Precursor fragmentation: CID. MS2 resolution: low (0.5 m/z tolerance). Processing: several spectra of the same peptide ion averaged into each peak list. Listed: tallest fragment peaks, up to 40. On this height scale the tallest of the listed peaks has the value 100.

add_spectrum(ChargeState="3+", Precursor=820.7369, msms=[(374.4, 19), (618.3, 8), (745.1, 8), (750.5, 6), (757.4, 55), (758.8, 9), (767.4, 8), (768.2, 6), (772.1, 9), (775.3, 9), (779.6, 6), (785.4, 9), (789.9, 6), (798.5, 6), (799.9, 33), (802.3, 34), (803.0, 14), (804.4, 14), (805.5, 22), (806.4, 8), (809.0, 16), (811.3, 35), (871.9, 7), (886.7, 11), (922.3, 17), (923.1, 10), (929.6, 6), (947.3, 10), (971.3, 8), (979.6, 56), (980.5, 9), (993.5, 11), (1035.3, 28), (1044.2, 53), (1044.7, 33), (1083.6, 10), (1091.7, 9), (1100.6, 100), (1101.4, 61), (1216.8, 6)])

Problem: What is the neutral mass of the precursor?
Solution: M = (m/z − 1.00728) × 3 = 2459.189 Da.

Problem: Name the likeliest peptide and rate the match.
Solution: M[Oxidation]ILEDTDLPLSHEQPSYSQIK, 99%

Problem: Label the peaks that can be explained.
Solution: 374.4 -> b(3), 618.3 -> b(5), 757.4 -> y(13)^2+, 772.1 -> y(20)^3+, 804.4 -> y(7)-H2O, 871.9 -> y(15)^2+, 922.3 -> y(16)^2+, 929.6 -> b(8)-H2O, 947.3 -> b(8), 979.6 -> y(17)^2+, 993.5 -> b(17)^2+, 1044.2 -> y(18)^2+, 1091.7 -> y(19)-H2O^2+, 1100.6 -> y(19)^2+, 1216.8 -> y(10)

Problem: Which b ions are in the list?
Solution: b3, b5, b8 and b17.

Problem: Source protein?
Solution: Protein-lysine N-methyltransferase rrg1 (rrg1, P40389), residues 1 to 21.

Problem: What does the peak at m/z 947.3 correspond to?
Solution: Identity of m/z 947.3: b(8) - the first 8 residues (MILEDTDL), charge 1+.

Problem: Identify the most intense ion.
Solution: The peak at m/z 1100.6 is assigned to y(19)^2+, which represents the last 19 residues (LEDTDLPLSHEQPSYSQIK), charge 2+.